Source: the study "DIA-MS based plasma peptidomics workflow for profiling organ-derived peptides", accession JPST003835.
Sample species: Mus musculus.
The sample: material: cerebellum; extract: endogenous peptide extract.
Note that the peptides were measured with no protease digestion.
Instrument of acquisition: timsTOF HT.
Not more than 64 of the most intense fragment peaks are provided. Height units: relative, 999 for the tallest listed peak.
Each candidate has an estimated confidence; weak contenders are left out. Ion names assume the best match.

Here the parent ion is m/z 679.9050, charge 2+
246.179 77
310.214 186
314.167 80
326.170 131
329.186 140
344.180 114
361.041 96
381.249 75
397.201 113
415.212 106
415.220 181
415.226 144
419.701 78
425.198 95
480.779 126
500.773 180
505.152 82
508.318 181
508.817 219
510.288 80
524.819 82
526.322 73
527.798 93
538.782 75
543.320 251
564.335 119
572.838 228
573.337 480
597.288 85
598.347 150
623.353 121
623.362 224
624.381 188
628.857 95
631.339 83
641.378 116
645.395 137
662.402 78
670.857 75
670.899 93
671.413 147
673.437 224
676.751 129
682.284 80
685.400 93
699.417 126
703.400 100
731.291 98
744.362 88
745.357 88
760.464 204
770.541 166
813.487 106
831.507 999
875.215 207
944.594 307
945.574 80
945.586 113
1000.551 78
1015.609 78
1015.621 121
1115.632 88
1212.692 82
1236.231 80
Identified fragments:
y2	246.179
y6	673.437
y7	760.464
y8	831.507
y9	944.594
y10	1015.621
y10 2+	508.318
y11 2+	572.838
y12 2+	623.362
b3	344.180
b4	415.220
b10	1000.551
b10 2+	500.773
b12	1212.692
y8-H2O	813.487
y11-NH3 2+	564.335
b3-H2O	326.170
b4-H2O	397.201
b5-H2O	510.288
b12-NH3 2+	598.347
precursor-H2O 2+	670.899
y10 2+ 13C	508.817
Peptide: LTEAIASSRALVK
Probability: 99%
Modifications: none
Calculated mass: 1357.7929 Da
Precursor error: +1.9 ppm
Share of listed intensity explained: 46%
Bond coverage: 10 of 12
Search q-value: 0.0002
Protein: Lysosomal alpha-glucosidase (Gaa, P70699)
Organism: Mus musculus
Measured neutral mass: 1357.795 Da
Stretches of unproven order: S8-A10